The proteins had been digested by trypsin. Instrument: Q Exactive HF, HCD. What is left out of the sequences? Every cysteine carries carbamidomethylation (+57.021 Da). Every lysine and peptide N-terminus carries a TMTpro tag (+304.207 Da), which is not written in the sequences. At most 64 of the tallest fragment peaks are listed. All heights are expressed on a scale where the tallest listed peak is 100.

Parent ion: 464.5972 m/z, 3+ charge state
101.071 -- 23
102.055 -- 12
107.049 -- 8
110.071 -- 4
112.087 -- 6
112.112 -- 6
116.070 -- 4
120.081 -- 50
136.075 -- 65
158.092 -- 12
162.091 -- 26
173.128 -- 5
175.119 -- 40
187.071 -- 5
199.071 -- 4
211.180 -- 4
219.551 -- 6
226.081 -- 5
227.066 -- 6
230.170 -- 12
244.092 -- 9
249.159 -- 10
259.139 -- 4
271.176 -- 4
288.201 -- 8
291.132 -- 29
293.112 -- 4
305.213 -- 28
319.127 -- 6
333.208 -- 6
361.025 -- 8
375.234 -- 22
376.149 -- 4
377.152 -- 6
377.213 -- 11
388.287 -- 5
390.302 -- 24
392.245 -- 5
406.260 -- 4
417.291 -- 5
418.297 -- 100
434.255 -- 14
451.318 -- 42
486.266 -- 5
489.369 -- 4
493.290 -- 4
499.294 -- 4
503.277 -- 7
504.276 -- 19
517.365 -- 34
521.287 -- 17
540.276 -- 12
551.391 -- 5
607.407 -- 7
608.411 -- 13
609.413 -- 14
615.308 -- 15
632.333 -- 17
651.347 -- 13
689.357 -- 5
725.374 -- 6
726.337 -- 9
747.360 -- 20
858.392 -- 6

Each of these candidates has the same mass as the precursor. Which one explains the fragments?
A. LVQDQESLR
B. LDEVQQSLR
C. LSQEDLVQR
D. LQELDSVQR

A, that is, LVQDQESLR. b and y ions matched: 8 for A, 4 for B, 2 for C and 2 for D.

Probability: 0.99
Fragment annotation: 175.119 y1 +R, 288.201 y2 +L, 375.234 y3 +S, 504.276 y4 +E, 632.333 y5 +Q, 747.360 y6 +D, 418.297 b1 +L, 517.365 b2 +V, 158.092 y1-NH3, 271.176 y2-NH3, 486.266 y4-H2O, 615.308 y5-NH3, 858.392 y7-NH3, 390.302 a1, 489.369 a2, 101.071 imm(Q), 102.055 imm(E), 112.087 imm(R-NH3), 305.213 whole tag
Apparently also in the isolation window: ESFGEYTTR, charge 3, m/z 465.23; its peaks: 377.213 y3, 521.287 b2, 540.276 y4, 725.374 b4, 726.337 y6